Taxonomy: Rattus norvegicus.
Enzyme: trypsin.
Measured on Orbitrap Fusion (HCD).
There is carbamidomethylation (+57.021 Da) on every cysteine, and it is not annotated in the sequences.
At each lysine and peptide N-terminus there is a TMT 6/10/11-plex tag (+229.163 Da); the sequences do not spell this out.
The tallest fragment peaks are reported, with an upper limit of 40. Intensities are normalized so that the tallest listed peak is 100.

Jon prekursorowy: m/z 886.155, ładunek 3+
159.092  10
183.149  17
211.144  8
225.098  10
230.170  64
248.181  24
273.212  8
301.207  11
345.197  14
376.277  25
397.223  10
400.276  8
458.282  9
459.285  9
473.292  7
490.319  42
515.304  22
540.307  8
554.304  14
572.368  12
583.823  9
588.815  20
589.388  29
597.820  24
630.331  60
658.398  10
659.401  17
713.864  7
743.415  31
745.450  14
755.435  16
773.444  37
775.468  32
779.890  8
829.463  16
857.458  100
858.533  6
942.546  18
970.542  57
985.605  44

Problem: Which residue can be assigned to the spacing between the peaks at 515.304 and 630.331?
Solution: The step is 115.027; aspartate (D) has residue mass 115.027 and matches it.

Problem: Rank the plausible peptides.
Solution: AVDDLNLHSYSNLPIWVNK
Confidence: 99%
Other contenders: -

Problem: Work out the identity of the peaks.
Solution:
| m/z | ion |
|---|---|
| 159.092 | imm. W |
| 183.149 | internal-LP-CO |
| 211.144 | internal-LP |
| 225.098 | internal-HS |
| 230.170 | intact tag |
| 273.212 | a1 |
| 301.207 | b1 |
| 376.277 | y1 |
| 397.223 | internal-PIW |
| 400.276 | b2 |
| 473.292 | y2-NH3 |
| 490.319 | y2 |
| 515.304 | b3 |
| 554.304 | b8^2+ |
| 588.815 | b9-H2O^2+ |
| 589.388 | y3 |
| 597.820 | b9^2+ |
| 630.331 | b4 |
| 713.864 | b11-H2O^2+ |
| 743.415 | b5 |
| 775.468 | y4 |
| 779.890 | b12^2+ |
| 829.463 | a6 |
| 857.458 | b6 |
| 942.546 | a7 |
| 970.542 | b7 |
| 985.605 | y6 |

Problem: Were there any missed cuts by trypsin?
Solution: Missed sites: 0.

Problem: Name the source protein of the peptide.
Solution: Cytoplasmic dynein 1 heavy chain 1 (Dync1h1, P38650), residues 882 to 900 (other genes whose proteins hold it: 1).

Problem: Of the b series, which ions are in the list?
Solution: b1, b2, b3, b4, b5, b6, b7, b8, b9 and b12.